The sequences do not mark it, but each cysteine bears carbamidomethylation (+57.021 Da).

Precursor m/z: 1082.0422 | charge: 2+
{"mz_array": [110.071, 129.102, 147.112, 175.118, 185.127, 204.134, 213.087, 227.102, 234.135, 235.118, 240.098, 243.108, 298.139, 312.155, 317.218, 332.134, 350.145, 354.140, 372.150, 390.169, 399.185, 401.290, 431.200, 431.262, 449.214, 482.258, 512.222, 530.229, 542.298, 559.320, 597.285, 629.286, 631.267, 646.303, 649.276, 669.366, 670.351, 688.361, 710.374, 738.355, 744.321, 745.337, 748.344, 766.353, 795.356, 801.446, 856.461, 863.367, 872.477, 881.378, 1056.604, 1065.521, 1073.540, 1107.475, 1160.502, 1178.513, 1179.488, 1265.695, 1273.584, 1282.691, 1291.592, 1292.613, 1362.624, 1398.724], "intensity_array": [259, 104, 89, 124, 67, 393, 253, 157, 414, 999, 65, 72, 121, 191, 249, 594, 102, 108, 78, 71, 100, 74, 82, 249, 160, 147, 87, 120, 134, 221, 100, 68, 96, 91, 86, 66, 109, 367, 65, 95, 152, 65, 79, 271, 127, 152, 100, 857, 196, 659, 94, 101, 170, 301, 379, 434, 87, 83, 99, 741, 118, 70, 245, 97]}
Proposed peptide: HPDVSMVDPEALAIEQNLGK (99%)
Mods: none | Precursor error: +1.0 ppm | Observed mass: 2162.070 Da | Order not shown by the fragments: H1-P2, S5-V7, P9-E10
Annotation: 235.118 b2, 863.367 b8-H2O, 1282.691 y12, 881.378 b8, 332.134 b3-H2O, 1178.513 b11, 204.134 y2, 1160.502 b11-H2O, 688.361 y6, 1107.475 b10, 766.353 b7, 110.071 Imm-H, 213.087 int PD, 317.218 y3, 431.262 y4, 1362.624 b13, 559.320 y5, 872.477 y8, 312.155 int PDV, 1073.540 precursor-NH3^2, 449.214 b4, 227.102 int PE, 801.446 y7, 482.258 int PEALA, 542.298 y5-NH3, 298.139 int PEA, 530.229 int PDVSM, 1291.592 b12, 670.351 y6-H2O, 354.140 int EQN-H2O, 129.102 y1-H2O, 350.145 b3, 399.185 int PDVS, 1273.584 b12-H2O, 738.355 b14^2, 1056.604 y10, 646.303 b12^2, 147.112 y1, 649.276 b6-H2O, 431.200 b4-H2O, 748.344 b7-H2O, 372.150 int EQN, 243.108 int QN, 185.127 int AL

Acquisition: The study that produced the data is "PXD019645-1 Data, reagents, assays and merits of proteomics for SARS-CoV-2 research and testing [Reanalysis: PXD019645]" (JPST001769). Proteins were subjected to digestion with trypsin. The instrument used was Orbitrap Fusion Lumos.